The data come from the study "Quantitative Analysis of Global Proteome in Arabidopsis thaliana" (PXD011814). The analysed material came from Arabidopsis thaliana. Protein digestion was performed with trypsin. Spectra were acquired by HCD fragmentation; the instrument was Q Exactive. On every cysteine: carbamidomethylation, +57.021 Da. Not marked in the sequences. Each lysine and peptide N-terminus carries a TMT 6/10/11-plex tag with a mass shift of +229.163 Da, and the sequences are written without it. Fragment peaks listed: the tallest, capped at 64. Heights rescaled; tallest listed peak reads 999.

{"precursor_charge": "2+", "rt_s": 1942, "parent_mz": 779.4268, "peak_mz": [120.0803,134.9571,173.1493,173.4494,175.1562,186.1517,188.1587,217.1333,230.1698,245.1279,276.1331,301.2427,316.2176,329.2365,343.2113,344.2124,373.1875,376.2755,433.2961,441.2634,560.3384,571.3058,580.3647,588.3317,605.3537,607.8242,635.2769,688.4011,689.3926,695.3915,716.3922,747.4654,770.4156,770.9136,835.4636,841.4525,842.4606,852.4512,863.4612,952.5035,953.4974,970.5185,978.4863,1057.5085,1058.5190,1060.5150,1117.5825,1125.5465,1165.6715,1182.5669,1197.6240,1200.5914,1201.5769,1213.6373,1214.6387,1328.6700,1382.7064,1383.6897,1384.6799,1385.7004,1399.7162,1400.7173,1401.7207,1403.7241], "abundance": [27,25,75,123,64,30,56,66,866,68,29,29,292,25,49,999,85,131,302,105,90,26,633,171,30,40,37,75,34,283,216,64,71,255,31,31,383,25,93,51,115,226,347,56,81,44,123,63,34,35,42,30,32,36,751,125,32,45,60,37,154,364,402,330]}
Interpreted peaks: 376.2755: y1; 433.2961: y2; 580.3647: y3; 695.3915: y4; 842.4606: y5; 970.5185: y6; 1117.5825: y7; 1214.6387: y8; 607.8242: y8 2+; 344.2124: b1; 441.2634: b2; 588.3317: b3; 716.3922: b4; 863.4612: b5; 978.4863: b6; 1125.5465: b7; 1182.5669: b8; 952.5035: y6-H2O; 953.4974: y6-NH3; 571.3058: b3-NH3; 316.2176: a1; 560.3384: a3; 688.4011: a4; 835.4636: a5; 770.4156: prec-H2O 2+; 770.9136: prec-NH3 2+; 217.1333: int(PF-CO); 245.1279: int(PF); 276.1331: int(FQ); 373.1875: int(PFQ); 635.2769: int(PFQFD); 120.0803: F immonium; 230.1698: whole tag
Sequences that fit:
#1 NPFQFDFGK - confident
Modifications: only the fixed ones
Molecular formula: C69[13C]8H110N14[15N]2O18
Calculated monoisotopic mass: 1556.8393 Da
Explained intensity: 73%
Backbone bonds with an ion: 8 of 8
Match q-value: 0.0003